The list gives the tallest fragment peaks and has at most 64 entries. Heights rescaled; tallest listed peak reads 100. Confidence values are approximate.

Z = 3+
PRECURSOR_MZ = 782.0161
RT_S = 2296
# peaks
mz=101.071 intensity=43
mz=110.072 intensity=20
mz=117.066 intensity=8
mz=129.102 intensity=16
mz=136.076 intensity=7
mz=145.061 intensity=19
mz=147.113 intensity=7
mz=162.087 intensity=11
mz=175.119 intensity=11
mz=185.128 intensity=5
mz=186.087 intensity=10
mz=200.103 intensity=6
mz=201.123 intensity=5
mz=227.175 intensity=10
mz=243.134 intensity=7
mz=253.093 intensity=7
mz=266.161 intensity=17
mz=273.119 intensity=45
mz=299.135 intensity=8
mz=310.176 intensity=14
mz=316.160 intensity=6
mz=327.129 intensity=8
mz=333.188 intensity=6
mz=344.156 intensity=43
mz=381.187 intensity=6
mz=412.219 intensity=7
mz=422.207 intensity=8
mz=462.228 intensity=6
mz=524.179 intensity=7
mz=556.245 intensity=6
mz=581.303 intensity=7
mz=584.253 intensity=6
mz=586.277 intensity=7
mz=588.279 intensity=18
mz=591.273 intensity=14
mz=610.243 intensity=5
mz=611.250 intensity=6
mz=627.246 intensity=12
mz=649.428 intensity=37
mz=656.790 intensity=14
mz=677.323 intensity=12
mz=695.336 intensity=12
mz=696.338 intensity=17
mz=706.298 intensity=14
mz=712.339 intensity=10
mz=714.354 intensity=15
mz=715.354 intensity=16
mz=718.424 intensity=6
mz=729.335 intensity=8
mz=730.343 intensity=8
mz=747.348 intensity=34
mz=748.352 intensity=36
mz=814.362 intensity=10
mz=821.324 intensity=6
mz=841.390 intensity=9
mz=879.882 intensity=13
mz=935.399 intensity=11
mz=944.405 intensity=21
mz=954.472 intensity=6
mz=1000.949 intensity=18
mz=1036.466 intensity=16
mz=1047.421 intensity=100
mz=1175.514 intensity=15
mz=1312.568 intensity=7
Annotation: Q immonium 101.071 | H immonium 110.072 | a2+ 117.066 | b2+ 145.061 | y1+ 175.119 | internal-AI 185.128 | internal-GQ 186.087 | internal-QA 200.103 | internal-SI 201.123 | internal-IE 243.134 | internal-DH 253.093 | internal-HK 266.161 | b3+ 273.119 | y3-NH3+ 316.160 | b4-NH3+ 327.129 | y3+ 333.188 | b4+ 344.156 | internal-DHK 381.187 | y4+ 462.228 | b6+ 586.277 | y5+ 591.273 | y11++ 656.790 | y6+ 706.298 | y14++ 814.362 | y7+ 821.324 | y15++ 879.882 | y16-H2O++ 935.399 | y16++ 944.405 | y17++ 1000.949 | y18++ 1036.466 | y9+ 1047.421 | y10+ 1175.514 | y11+ 1312.568
Putative peptide: SGQAIEMSIDHKPEDDEEASR, very strong
PTMs: none | Explained intensity: 59% | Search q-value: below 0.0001 | Residues whose order the peaks leave open: S1-G2, S8-D10, P13-E14, A19-S20

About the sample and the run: Species sampled: Drosophila melanogaster. Enzyme: trypsin. Note that the data were acquired on Q Exactive with HCD fragmentation.